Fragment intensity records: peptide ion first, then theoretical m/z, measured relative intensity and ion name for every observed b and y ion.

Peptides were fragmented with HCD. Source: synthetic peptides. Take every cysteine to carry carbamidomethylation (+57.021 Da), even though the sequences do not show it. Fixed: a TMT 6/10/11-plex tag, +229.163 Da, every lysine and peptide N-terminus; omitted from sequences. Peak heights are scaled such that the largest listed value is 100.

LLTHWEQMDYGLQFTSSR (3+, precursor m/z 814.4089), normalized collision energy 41
175.119 46 y1
262.151 6 y2
343.254 65 b1
347.726 27 b4(2+)
349.183 10 y3
440.766 20 b5(2+)
450.231 9 y4
456.338 63 b2
505.287 28 b6(2+)
557.386 100 b3
569.316 17 b7(2+)
597.299 16 y5
692.350 9 b9(2+)
694.445 66 b4
725.358 15 y6
838.442 5 y7
880.524 6 b5
895.463 23 y8
1009.567 8 b6
1058.526 36 y9
1173.553 16 y10
1304.594 9 y11
1432.653 4 y12
1561.695 4 y13

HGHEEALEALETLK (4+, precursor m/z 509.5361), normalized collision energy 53
184.118 1 b1(2+)
281.158 47 b3(2+)
345.680 69 b4(2+)
367.229 14 b1
376.276 61 y1
410.201 100 b5(2+)
424.251 20 b2
445.720 56 b6(2+)
489.360 14 y2
502.262 2 b7(2+)
561.310 16 b3
566.783 1 b8(2+)
590.407 6 y3
690.352 4 b4
819.395 4 b5
890.432 3 b6

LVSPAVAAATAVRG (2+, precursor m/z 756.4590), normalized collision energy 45
232.140 8 y2
331.209 8 y3
343.254 100 b1
402.246 9 y4
442.323 34 b2
503.294 6 y5
529.355 23 b3
574.331 4 y6
645.368 4 y7
697.445 47 b5
716.405 9 y8
796.513 13 b6
815.473 5 y9
867.550 6 b7
886.510 4 y10
938.587 5 b8
983.563 16 y11
1070.595 11 y12
1169.664 10 y13

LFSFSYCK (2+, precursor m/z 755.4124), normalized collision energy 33
343.254 100 b1
376.276 31 y1
490.323 49 b2
536.306 35 y2
577.355 33 b3
699.370 24 y3
724.423 21 b4
786.402 40 y4
811.455 20 b5
933.470 21 y5
974.518 9 b6
1020.502 39 y6
1134.549 7 b7
1167.571 54 y7

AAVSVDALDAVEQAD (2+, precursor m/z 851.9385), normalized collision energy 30
134.045 15 y1
205.082 17 y2
301.207 4 b1
333.140 12 y3
372.244 7 b2
462.183 7 y4
471.313 34 b3
558.345 19 b4
657.413 35 b5
772.440 58 b6
843.477 100 b7
956.561 30 b8
1071.588 49 b9
1142.625 61 b10
1241.694 37 b11
1370.736 17 b12

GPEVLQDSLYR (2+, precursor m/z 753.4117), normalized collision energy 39
175.119 46 y1
287.192 31 b1
338.182 7 y2
384.244 2 b2
451.266 4 y3
513.287 36 b3
538.298 100 y4
610.320 1 y10(2+)
612.355 45 b4
653.325 6 y5
725.440 26 b5
781.384 6 y6
853.498 8 b6
894.468 9 y7
968.525 30 b7
993.536 10 y8
1055.557 13 b8
1122.579 3 y9
1168.641 6 b9
1219.632 12 y10
1331.704 8 b10